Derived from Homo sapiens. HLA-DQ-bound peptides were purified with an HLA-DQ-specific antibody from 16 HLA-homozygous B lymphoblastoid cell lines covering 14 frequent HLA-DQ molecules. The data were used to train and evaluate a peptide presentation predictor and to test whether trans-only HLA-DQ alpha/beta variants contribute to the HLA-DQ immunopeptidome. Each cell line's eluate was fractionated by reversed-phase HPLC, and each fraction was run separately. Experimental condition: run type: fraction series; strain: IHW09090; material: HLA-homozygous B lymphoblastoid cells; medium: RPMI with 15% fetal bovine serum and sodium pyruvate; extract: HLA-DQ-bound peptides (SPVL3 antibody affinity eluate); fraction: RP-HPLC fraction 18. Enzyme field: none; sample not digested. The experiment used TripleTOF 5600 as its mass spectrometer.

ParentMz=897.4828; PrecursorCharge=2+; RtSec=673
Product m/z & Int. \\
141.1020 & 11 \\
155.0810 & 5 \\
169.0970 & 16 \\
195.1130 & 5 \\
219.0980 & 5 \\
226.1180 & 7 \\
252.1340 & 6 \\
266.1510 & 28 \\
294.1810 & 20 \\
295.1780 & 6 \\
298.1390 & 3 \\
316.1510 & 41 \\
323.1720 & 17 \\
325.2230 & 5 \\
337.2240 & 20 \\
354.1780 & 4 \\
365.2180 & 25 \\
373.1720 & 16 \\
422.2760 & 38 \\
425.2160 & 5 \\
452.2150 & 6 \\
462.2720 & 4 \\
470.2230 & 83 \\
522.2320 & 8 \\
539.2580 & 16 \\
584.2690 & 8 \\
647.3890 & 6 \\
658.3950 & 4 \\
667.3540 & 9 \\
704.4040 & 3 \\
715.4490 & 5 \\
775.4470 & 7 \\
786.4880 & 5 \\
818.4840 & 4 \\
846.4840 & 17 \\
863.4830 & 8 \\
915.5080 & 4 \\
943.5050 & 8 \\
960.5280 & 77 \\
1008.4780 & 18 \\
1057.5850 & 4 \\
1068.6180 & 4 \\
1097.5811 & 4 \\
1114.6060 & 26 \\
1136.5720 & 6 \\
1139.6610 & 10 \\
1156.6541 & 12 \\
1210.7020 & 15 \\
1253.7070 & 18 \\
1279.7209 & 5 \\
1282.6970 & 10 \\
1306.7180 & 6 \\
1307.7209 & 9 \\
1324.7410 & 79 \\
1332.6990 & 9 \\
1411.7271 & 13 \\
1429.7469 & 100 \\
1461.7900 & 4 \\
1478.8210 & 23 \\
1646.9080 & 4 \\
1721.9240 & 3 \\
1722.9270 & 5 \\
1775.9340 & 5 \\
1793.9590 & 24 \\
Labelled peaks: 141.10: a2, 155.08: int. PG, 169.10: b2, 195.11: int. PP, 219.10: y2, 226.12: int. PGA, 252.13: int. PGP, 266.15: b3, 294.18: int. PPV, 298.14: y3-H2O, 316.15: y3, 323.17: int. PGPA, 325.22: int. PVK, 337.22: a4, 354.18: int. AANP, 365.22: b4, 373.17: y4, 422.28: int. PPVK, 425.22: int. PGAGAA, 452.22: y5-H2O, 462.27: b5, 470.22: y5, 584.27: y6, 658.40: b7, 786.49: b8, 1008.48: y12, 1068.62: b12, 1136.57: y13, 1139.66: b13, 1210.70: b14, 1306.72: b15-H2O, 1307.72: b15-NH3, 1324.74: b15, 1332.70: y15, 1411.73: y16-H2O, 1429.75: y16, 1461.79: b17-NH3, 1478.82: b17, 1646.91: b19, 1722.93: y19, 1793.96: precursor
Top hit: APPVPPVKPGAGAANPGPAE
Match probability: 99%
PTMs: none | Molecular formula: C81H128N22O24 | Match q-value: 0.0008 | Protein's organism: Homo sapiens